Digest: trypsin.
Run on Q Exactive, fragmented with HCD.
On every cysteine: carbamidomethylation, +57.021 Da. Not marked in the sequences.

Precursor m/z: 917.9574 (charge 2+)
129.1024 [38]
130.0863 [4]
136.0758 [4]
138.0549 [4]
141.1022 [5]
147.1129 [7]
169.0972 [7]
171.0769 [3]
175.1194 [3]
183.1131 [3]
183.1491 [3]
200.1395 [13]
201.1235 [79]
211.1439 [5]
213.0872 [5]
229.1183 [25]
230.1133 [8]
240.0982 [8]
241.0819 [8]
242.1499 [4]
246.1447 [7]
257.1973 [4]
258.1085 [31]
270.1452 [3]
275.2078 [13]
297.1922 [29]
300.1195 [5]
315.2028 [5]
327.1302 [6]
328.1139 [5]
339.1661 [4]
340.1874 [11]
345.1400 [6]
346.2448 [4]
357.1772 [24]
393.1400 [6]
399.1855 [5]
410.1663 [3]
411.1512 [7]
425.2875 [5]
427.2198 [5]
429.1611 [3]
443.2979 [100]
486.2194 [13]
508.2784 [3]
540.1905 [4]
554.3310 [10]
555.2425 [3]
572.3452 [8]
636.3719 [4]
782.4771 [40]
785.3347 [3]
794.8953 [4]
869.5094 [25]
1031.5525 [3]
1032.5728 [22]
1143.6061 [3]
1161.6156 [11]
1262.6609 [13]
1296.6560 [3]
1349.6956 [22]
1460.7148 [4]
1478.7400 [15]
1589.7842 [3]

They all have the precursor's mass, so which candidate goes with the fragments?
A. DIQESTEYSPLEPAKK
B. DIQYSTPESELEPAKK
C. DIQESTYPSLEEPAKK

Option A, DIQESTEYSPLEPAKK.

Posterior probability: 99%
Labelled peaks: 147.11 y1, 275.21 y2, 346.24 y3, 443.30 y4, 572.35 y5, 782.48 y7, 869.51 y8, 1032.57 y9, 1161.62 y10, 1262.66 y11, 1349.70 y12, 1478.74 y13, 229.12 b2, 357.18 b3, 486.22 b4, 129.10 y1-H2O, 130.09 y1-NH3, 257.20 y2-H2O, 425.29 y4-H2O, 554.33 y5-H2O, 508.28 y9-NH3^2+, 1143.61 y10-H2O, 1460.71 y13-H2O, 794.90 y14-H2O^2+, 339.17 b3-H2O, 555.24 b5-H2O, 785.33 b7-H2O, 201.12 a2, 141.10 PA-CO internal, 169.10 PA internal, 183.15 PL-CO internal, 200.14 AK internal, 211.14 PL internal, 230.11 QE-CO internal, 240.10 QE-H2O internal, 242.15 IQ internal, 258.11 QE internal, 297.19 PAK internal, 327.13 QES-H2O internal, 340.19 PLE internal, 345.14 QES internal, 427.22 SPLE internal, 636.37 PLEPAK internal, 136.08 imm(Y)